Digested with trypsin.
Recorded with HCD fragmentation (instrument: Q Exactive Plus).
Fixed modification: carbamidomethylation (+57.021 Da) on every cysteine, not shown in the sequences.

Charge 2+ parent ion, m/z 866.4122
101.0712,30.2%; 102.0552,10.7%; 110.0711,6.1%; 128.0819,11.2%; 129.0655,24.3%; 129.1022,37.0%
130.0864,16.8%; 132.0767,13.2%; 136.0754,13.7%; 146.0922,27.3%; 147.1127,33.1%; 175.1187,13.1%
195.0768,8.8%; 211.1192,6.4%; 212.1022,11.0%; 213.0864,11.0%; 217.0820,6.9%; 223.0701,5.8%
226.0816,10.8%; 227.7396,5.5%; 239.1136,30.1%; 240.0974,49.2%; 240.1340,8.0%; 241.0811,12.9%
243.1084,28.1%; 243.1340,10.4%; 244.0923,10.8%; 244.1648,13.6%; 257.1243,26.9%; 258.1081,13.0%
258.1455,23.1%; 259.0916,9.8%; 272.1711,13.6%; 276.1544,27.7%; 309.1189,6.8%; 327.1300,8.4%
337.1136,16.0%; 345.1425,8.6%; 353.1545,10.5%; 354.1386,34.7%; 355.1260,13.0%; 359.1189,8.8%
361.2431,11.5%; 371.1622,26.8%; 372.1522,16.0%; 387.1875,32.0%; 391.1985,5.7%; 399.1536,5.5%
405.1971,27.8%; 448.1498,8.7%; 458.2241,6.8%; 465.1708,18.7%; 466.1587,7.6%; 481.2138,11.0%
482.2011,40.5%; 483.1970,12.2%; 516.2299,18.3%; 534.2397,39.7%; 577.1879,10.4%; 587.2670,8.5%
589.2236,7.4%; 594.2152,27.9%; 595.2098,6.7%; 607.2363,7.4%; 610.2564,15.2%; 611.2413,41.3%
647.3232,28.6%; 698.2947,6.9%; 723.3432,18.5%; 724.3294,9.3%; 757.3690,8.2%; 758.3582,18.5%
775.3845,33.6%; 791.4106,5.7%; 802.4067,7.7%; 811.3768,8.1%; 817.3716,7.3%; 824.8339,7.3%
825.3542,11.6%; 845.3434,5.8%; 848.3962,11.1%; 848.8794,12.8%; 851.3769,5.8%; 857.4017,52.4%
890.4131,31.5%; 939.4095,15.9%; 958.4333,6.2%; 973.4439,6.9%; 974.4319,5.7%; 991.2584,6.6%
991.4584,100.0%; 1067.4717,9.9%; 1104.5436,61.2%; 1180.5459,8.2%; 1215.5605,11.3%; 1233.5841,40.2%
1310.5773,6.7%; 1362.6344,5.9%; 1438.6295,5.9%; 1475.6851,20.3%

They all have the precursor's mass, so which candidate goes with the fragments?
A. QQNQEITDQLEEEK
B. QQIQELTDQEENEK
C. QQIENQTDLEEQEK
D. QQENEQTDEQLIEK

A.

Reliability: 0.90
Peak identities: 101.0712 = a(1) | 102.0552 = Imm-E | 129.1022 = y(1)-H2O | 130.0864 = y(1)-NH3 | 147.1127 = y(1) | 217.0820 = internal TD | 239.1136 = b(2)-H2O | 240.0974 = b(2)-NH3 | 241.0811 = internal EE-H2O | 243.1084 = internal QN | 243.1340 = internal EI | 244.0923 = internal DQ | 257.1243 = b(2) | 258.1081 = internal QE | 258.1455 = y(2)-H2O | 259.0916 = internal EE | 276.1544 = y(2) | 327.1300 = internal TDQ-H2O | 345.1425 = internal TDQ | 353.1545 = b(3)-H2O | 354.1386 = b(3)-NH3 | 371.1622 = b(3) | 372.1522 = internal NQE | 387.1875 = y(3)-H2O | 405.1971 = y(3) | 458.2241 = internal ITDQ | 481.2138 = b(4)-H2O | 482.2011 = b(4)-NH3 | 516.2299 = y(4)-H2O | 534.2397 = y(4) | 610.2564 = b(5)-H2O | 611.2413 = b(5)-NH3 | 647.3232 = y(5) | 723.3432 = b(6)-H2O | 724.3294 = b(6)-NH3 | 757.3690 = y(6)-H2O | 758.3582 = y(6)-NH3 | 775.3845 = y(6) | 857.4017 = prec-H2O(2+) | 890.4131 = y(7) | 939.4095 = b(8)-H2O | 973.4439 = y(8)-H2O | 974.4319 = y(8)-NH3 | 991.4584 = y(8) | 1067.4717 = b(9)-H2O | 1104.5436 = y(9) | 1215.5605 = y(10)-H2O | 1233.5841 = y(10) | 1310.5773 = b(11)-NH3 | 1438.6295 = b(12)-H2O | 1475.6851 = y(12)